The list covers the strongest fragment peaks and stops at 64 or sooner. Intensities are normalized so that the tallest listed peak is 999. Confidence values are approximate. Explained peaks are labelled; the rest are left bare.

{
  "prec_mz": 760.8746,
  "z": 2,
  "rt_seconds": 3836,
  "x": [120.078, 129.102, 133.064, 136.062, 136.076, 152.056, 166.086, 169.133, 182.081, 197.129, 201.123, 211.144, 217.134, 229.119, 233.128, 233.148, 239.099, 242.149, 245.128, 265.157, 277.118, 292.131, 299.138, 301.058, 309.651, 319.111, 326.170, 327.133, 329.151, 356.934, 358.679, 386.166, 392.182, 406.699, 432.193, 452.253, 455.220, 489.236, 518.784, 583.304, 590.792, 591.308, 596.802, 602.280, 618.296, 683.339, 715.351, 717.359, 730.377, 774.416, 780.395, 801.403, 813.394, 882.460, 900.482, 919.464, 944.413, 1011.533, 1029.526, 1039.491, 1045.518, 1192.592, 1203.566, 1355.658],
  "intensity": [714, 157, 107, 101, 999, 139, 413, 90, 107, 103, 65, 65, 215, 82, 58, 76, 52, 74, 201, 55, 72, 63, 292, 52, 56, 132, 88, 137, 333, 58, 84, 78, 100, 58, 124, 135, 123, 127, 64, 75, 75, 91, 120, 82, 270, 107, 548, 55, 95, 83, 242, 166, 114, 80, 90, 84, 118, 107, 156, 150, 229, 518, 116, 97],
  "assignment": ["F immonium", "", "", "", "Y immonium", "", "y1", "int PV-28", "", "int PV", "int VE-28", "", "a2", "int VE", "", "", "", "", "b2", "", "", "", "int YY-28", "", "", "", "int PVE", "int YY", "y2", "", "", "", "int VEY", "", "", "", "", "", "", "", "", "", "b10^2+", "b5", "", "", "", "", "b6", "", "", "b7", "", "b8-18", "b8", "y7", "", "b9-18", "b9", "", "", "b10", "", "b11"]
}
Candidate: FPVEEKAVEYYF
Posterior probability: 99%
Modifications: none | Chemical formula: C75H101N13O21 | Theoretical neutral mass: 1519.7235 Da | Precursor error: +7.3 ppm | Share of listed intensity explained: 55% | Bond coverage: 8 of 11 | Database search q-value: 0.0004 | Protein: Glutamine--fructose-6-phosphate aminotransferase [isomerizing] 1 (GFPT1, Q06210) | Protein's organism: Homo sapiens | Observed mass: 1519.735 Da

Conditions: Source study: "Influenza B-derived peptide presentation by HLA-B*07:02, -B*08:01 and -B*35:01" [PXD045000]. In terms of species, the sample is from Homo sapiens. Recorded for this sample: strain: C1R.B*35:01; material: B-lymphoblastoid cells; genotype: transfected with HLA-B*35:01; treatment: uninfected; extract: HLA class I peptides immunopurified with W6/32 antibody; fraction: pool 2. The experiment did not involve protease digestion of the sample. The measurements were made on Q Exactive.